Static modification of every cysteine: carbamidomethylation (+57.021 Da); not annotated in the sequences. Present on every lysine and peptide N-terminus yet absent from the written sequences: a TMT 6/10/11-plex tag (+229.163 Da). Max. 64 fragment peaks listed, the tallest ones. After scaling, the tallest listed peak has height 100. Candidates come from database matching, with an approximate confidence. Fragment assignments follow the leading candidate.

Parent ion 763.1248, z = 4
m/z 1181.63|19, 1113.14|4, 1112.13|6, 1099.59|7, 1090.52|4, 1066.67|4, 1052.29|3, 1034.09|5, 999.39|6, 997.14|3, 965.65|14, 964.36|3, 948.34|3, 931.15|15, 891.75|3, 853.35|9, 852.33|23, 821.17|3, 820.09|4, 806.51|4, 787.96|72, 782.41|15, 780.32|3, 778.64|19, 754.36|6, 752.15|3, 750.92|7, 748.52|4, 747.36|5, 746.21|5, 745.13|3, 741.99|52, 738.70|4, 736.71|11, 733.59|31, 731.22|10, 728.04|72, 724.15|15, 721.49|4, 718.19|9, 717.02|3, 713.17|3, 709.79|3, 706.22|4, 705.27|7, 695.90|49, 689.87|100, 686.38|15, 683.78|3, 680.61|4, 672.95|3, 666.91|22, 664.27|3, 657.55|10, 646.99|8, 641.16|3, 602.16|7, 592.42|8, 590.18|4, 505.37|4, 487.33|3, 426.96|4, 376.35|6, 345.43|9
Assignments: 345.43 y4^2, 376.35 y1, 487.33 y2-18, 505.37 y2, 592.42 y3, 646.99 y12^3, 666.91 b12^3, 695.90 b13^3, 705.27 b4, 706.22 b4 iso1, 733.59 b14^3, 787.96 b15^3, 852.33 y5, 853.35 y5 iso1, 931.15 b11^2, 965.65 y6, 1099.59 b14^2
Candidates, best first: {"NMDDYEDFDEKHSIYPSEK": "firm"}
Molecular formula: C126[13C]12H204N27[15N]3O45S; Calculated monoisotopic mass: 3048.4631 Da; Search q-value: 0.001; Organism: Homo sapiens; Stretches of unproven order: N1-D4, Y5-D7, F8-K11

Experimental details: Sample source (organism): Homo sapiens. Sample details: run type: fraction series; material: hiPSC-derived pancreatic endocrine cells and adult pancreatic islets (mixed in TMT pool); extract: basic pH reversed-phase peptide fraction. The proteins were cleaved with trypsin. Run on Orbitrap Fusion, fragmented with CID. Fragment masses are of low resolution, good to about 0.5 m/z.